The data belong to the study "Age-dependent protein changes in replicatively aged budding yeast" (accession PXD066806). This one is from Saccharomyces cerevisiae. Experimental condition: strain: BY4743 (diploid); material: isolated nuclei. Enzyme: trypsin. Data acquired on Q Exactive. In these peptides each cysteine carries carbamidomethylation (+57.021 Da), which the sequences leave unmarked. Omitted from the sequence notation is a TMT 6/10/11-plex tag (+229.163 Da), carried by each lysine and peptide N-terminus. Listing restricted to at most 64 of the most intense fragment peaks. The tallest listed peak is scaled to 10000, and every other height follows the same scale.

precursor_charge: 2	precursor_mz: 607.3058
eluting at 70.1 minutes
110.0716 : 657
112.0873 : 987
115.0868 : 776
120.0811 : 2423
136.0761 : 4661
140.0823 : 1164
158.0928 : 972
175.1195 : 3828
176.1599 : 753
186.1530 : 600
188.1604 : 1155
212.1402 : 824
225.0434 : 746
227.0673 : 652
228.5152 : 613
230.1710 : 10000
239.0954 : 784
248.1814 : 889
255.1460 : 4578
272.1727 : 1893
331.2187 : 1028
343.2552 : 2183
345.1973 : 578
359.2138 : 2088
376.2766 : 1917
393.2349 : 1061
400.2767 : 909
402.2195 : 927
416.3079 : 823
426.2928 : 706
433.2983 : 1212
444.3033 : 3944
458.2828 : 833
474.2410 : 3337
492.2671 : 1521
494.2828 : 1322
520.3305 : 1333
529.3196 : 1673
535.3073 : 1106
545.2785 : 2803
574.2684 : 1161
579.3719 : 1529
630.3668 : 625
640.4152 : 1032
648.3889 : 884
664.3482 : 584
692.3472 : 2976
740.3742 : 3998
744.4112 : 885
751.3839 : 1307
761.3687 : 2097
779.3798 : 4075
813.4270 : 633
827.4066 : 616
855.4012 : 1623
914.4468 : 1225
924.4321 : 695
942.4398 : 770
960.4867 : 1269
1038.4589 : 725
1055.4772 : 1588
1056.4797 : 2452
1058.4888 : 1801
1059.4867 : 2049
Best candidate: EDAFSYPR
Confidence: very strong
Modified residues: only the fixed ones | Precursor error: -0.6 ppm | Backbone bonds with an ion: 7 of 7 | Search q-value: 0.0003 | Species: Saccharomyces cerevisiae
Peak labels:
110.0716 : 657 "n/a"
112.0873 : 987 "immonium R-NH3"
115.0868 : 776 "n/a"
120.0811 : 2423 "immonium F"
136.0761 : 4661 "immonium Y"
140.0823 : 1164 "n/a"
158.0928 : 972 "y1-NH3"
175.1195 : 3828 "y1"
176.1599 : 753 "n/a"
186.1530 : 600 "n/a"
188.1604 : 1155 "n/a"
212.1402 : 824 "n/a"
225.0434 : 746 "n/a"
227.0673 : 652 "n/a"
228.5152 : 613 "n/a"
230.1710 : 10000 "cleaved tag"
239.0954 : 784 "n/a"
248.1814 : 889 "n/a"
255.1460 : 4578 "y2-NH3"
272.1727 : 1893 "y2"
331.2187 : 1028 "a1"
343.2552 : 2183 "n/a"
345.1973 : 578 "n/a"
359.2138 : 2088 "b1"
376.2766 : 1917 "n/a"
393.2349 : 1061 "n/a"
400.2767 : 909 "n/a"
402.2195 : 927 "n/a"
416.3079 : 823 "n/a"
426.2928 : 706 "n/a"
433.2983 : 1212 "n/a"
444.3033 : 3944 "n/a"
458.2828 : 833 "n/a"
474.2410 : 3337 "b2"
492.2671 : 1521 "n/a"
494.2828 : 1322 "n/a"
520.3305 : 1333 "n/a"
529.3196 : 1673 "n/a"
535.3073 : 1106 "n/a"
545.2785 : 2803 "b3"
574.2684 : 1161 "n/a"
579.3719 : 1529 "n/a"
630.3668 : 625 "n/a"
640.4152 : 1032 "n/a"
648.3889 : 884 "n/a"
664.3482 : 584 "a4"
692.3472 : 2976 "b4"
740.3742 : 3998 "y6"
744.4112 : 885 "n/a"
751.3839 : 1307 "a5"
761.3687 : 2097 "b5-H2O"
779.3798 : 4075 "b5"
813.4270 : 633 "n/a"
827.4066 : 616 "n/a"
855.4012 : 1623 "y7"
914.4468 : 1225 "a6"
924.4321 : 695 "b6-H2O"
942.4398 : 770 "b6"
960.4867 : 1269 "n/a"
1038.4589 : 725 "n/a"
1055.4772 : 1588 "n/a"
1056.4797 : 2452 "n/a"
1058.4888 : 1801 "n/a"
1059.4867 : 2049 "n/a"